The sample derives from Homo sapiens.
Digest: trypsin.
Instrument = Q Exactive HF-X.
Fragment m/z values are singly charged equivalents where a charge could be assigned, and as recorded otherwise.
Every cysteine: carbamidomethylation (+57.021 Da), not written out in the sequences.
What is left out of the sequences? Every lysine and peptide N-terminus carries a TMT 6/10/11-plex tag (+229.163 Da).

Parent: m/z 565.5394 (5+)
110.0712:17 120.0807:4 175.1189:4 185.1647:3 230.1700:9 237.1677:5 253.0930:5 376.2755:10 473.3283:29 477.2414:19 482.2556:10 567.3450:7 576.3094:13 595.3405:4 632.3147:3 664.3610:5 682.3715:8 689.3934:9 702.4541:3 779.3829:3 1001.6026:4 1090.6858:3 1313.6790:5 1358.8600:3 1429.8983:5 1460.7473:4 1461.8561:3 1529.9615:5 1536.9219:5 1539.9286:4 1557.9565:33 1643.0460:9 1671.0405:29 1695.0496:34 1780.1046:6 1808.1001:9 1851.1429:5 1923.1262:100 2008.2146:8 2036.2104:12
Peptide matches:
  DAKLDKAQIHDLVLVGGSTR - 99%
Modifications: only the fixed ones | Chemical formula: C116[13C]12H218N31[15N]3O36 | Precursor error: +0.7 ppm | Backbone bonds with an ion: 12 of 19 | Source protein: Heat shock 70 kDa protein 1A (HSPA1A, P0DMV8) | Residues: 323-342 | Taxon: Homo sapiens | Neutral mass: 2822.661 Da | Order taken from the database: D1-D5, G16-T19
Assigned peaks: 1923.13: b11 | 1557.96: b8 | 1671.04: b9 | 477.24: y5 | 110.07: H immonium | 576.31: y6 | 2036.21: b12 | 1808.10: b10 | 1643.05: a9 | 689.39: y7 | 230.17: tag ion | 2008.21: a12 | 1780.10: a10 | 1429.90: b7 | 253.09: HD internal | 1529.96: a8 | 1001.60: b5 | 175.12: y1 | 1358.86: b6